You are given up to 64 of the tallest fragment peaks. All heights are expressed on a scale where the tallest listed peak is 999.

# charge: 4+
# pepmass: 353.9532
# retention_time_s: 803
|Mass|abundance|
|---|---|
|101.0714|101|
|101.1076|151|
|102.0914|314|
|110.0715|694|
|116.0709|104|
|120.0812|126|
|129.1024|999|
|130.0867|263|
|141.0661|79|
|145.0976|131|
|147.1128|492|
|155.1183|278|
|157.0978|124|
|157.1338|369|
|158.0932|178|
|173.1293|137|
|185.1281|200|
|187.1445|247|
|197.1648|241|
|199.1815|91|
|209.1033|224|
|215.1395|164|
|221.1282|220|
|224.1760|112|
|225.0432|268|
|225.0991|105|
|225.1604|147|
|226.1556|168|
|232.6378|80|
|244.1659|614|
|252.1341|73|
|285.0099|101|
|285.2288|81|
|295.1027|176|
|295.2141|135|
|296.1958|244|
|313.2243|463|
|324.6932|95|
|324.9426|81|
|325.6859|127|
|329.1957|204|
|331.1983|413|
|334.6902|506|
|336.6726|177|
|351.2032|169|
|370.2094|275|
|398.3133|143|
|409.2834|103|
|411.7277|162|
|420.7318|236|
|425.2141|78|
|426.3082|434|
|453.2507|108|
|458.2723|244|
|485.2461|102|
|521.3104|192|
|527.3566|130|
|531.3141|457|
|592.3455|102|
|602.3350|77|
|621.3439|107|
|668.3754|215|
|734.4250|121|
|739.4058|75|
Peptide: KLALM(ox)TAHSLSPK
Conf.: 99%
Other possibilities: none close
Formula: C62H109N17O18S | Theoretical neutral mass: 1411.7857 Da | Precursor error: -1.4 ppm | Explained intensity: 64% | Measured neutral mass: 1411.784 Da
Fragment ions:
101.11 a1
110.07 immonium H
129.10 y1-H2O
130.09 y1-NH3
147.11 y1
157.10 y3-H2O²⁺
157.13 internal LA-CO
185.13 internal LA
209.10 internal AH
224.18 b2-H2O
225.10 internal HS
225.16 b2-NH3
226.16 y2-H2O
244.17 y2
285.23 a3
295.21 b3-H2O
296.20 b3-NH3
313.22 b3
325.69 y6-H2O²⁺
331.20 y3
334.69 y6²⁺
370.21 y7²⁺
398.31 a4
409.28 b4-NH3
411.73 y8-H2O²⁺
420.73 y8²⁺
425.21 internal HSLS
426.31 b4
485.25 y9-H2O²⁺
531.31 y5
668.38 y6
739.41 y7

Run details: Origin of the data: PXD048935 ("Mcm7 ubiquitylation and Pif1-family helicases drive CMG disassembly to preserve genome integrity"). Species of origin: Saccharomyces cerevisiae. IgG bead immunoprecipitation from S-phase yeast extracts; SDS-PAGE on 4-12% Bis-Tris gels; each lane cut into 40 slices, trypsin digested (GeLC40); LC-MS/MS on Orbitrap Exploris 480; Scaffold analysis. The sample: strain: W303 background; material: cell extract immunoprecipitate; time: mid S-phase; extract: IgG immunoprecipitation, gel lane cut into 40 slices. Digest: trypsin. MS used: Orbitrap Exploris 480.